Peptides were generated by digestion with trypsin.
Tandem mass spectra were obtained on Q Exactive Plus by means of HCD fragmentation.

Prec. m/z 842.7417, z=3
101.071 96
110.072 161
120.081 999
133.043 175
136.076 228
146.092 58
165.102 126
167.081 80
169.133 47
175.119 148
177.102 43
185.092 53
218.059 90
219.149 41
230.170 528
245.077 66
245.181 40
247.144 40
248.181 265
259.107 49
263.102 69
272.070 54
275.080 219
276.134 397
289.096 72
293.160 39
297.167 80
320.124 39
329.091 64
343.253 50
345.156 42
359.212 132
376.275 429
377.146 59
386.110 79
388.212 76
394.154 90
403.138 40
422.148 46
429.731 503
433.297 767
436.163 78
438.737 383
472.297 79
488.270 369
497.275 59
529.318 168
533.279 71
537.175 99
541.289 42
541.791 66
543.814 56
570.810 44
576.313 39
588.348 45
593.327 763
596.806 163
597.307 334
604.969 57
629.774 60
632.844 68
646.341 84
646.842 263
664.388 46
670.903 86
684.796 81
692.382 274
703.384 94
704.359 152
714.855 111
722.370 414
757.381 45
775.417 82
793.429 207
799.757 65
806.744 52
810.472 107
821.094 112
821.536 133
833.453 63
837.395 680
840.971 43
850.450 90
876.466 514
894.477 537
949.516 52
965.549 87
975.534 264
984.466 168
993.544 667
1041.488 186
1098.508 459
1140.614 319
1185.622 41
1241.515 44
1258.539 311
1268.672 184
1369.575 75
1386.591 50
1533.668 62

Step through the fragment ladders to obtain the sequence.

Precursor neutral mass is 2525.203 Da (m/z 842.7417, charge state 3+).

y fragments, read from the C-terminus, starting with one water and one proton (19.018):
y1 376.275: +357.257 = K(+229.16)
y2 433.297: +57.022 = G
y3 593.327: +160.030 = C(+57.02)
y4 722.370: +129.043 = E
y5 837.395: +115.025 = D
y6 984.466: +147.071 = F
y7 1041.488: +57.022 = G
y8 1098.508: +57.020 = G
y9 1258.539: +160.031 = C(+57.02)
y10 1386.591: +128.052 = Q
y11 1533.668: +147.077 = F
Final y -> MH+: 992.54 = residues left unassigned

b ions: N-terminus first, starting mass one proton (1.007):
b1 359.212: +358.205 = E with the terminal +229.16
b2 472.297: +113.085 = L/I
b3 529.318: +57.021 = G
b4 692.382: +163.064 = Y
b5 793.429: +101.047 = T
b6 894.477: +101.048 = T
b7 993.544: +99.067 = V
b8 1140.614: +147.070 = F
b9 1268.672: +128.058 = Q

So the match is (tmt)-ELGYTTVFQC(cam)GGFDEC(cam)GK(tmt), and its mass works out to 2525.197 Da. The steps do not tell L from I, so the letters chosen there are not shown by the ladders.

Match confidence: 99%
Ions assigned:
ion	m/z
immonium Q	101.071
immonium F	120.081
immonium C(cam)	133.043
immonium Y	136.076
internal-C(cam)G	218.059
internal-VF-CO	219.149
tag ion	230.170
internal-DE	245.077
internal-VF	247.144
internal-FD	263.102
internal-C(cam)GG	275.080
internal-FQ	276.134
internal-QC(cam)	289.096
y3++	297.167
internal-GFD	320.124
b1	359.212
y1	376.275
internal-GGFD	377.146
internal-QC(cam)GG	403.138
internal-C(cam)GGF	422.148
y2	433.297
internal-FQC(cam)	436.163
b2	472.297
b3	529.318
y3	593.327
y9++	629.774
a4	664.388
y10-H2O++	684.796
b4	692.382
y4-H2O	704.359
y4	722.370
b5-H2O	775.417
b5	793.429
y5	837.395
b6-H2O	876.466
b6	894.477
a7	965.549
b7-H2O	975.534
y6	984.466
b7	993.544
y7	1041.488
y8	1098.508
b8	1140.614
y9-NH3	1241.515
y9	1258.539
b9	1268.672
y10-NH3	1369.575
y10	1386.591
y11	1533.668